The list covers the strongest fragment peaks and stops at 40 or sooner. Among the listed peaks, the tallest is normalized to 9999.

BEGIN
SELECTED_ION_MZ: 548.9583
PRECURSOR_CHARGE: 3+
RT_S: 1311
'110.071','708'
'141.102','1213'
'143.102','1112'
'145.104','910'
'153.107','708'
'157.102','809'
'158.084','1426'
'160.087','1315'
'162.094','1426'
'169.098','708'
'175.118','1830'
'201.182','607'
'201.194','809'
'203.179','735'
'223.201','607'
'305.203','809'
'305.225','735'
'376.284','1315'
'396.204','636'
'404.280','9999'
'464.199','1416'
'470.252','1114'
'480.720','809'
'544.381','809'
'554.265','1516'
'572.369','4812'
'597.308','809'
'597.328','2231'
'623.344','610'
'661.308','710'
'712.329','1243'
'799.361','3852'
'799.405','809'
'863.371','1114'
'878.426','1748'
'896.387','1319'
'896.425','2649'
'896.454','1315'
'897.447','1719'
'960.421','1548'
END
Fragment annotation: 404.28 b1+ | 572.37 b3+ | 896.43 y8-CH4SO+ | 175.12 y1+ | 960.42 y8+ | 376.28 a1+ | 141.10 internal-PA-CO | 863.37 y7+ | 480.72 y8++ | 544.38 a3+ | 597.31 y5-CH4SO+ | 661.31 y5+ | 110.07 H immonium | 169.10 internal-PA | 396.20 y3-NH3+
Match: (itraq8)-VPAIPSDTM(ox)THR, confident, 99%
Mods: an iTRAQ 8-plex tag on the N-terminus and oxidation on M9
Formula: C63[13C]7H117N20[15N]O22S
Mass error: -4.7 ppm
Explained intensity: 49%
Cleavages seen: 6 of 11
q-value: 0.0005
From protein: Inter-alpha-trypsin inhibitor heavy chain 4 (ITIH4, A0ABI7XZM6)
Species: Felis catus
Order taken from the database: P2-A3, S6-D7, T8-H11

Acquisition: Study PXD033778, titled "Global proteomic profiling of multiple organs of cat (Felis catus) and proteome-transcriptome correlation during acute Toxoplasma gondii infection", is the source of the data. The analysed material came from Felis catus. Sample conditions: time: 7 days post-infection. Proteins were cut into peptides with trypsin. Which instrument? TripleTOF 5600.